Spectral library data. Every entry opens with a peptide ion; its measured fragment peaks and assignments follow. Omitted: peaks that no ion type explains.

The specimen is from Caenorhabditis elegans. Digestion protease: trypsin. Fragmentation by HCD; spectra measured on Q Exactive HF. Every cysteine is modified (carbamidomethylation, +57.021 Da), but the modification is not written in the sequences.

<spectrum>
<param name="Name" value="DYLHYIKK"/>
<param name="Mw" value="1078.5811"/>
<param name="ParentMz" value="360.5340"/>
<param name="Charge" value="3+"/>
<mass_to_charge>84.081 86.097 88.039 101.107 110.071 129.102 130.086 136.076 147.113 223.155 242.185 251.103 251.149 257.197 273.135 275.209 301.130 344.711 388.290 401.253 414.213 551.354 688.410</mass_to_charge>
<i>67 65 53 3 46 98 19 77 32 9 3 100 40 3 5 20 18 32 3 18 21 19 6</i>
<ion>"immonium K-NH3" "immonium L/I" "a1" "immonium K" "immonium H" "y1-H2O" "y1-NH3" "immonium Y" "y1" "internal-LH-CO" "internal-IK" "a2" "internal-LH" "y2-H2O" "internal-HY-CO" "y2" "internal-HY" "y5++" "y3" "y6++" "internal-YLH" "y4" "y5"</ion>
</spectrum>
Match probability: 0.99

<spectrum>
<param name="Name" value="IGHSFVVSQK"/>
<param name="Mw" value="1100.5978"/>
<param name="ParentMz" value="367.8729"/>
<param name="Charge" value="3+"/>
<mass_to_charge>84.044 84.081 86.097 101.071 110.071 120.081 129.102 130.086 143.118 147.113 167.093 195.088 216.097 258.144 345.172 362.202 429.188 461.268 524.260 542.271 641.337 794.434</mass_to_charge>
<i>7 30 100 9 17 20 30 14 2 27 2 11 4 8 34 17 3 12 2 3 3 3</i>
<ion>"immonium Q-NH3" "immonium K-NH3" "immonium L/I" "immonium Q" "immonium H" "immonium F" "y1-H2O" "y1-NH3" "a2" "y1" "internal-GH-CO" "internal-GH" "internal-SQ" "y2-NH3" "y3-NH3" "y3" "internal-GHSF" "y4" "b5-H2O" "b5" "b6" "y7"</ion>
</spectrum>
Match probability: 0.98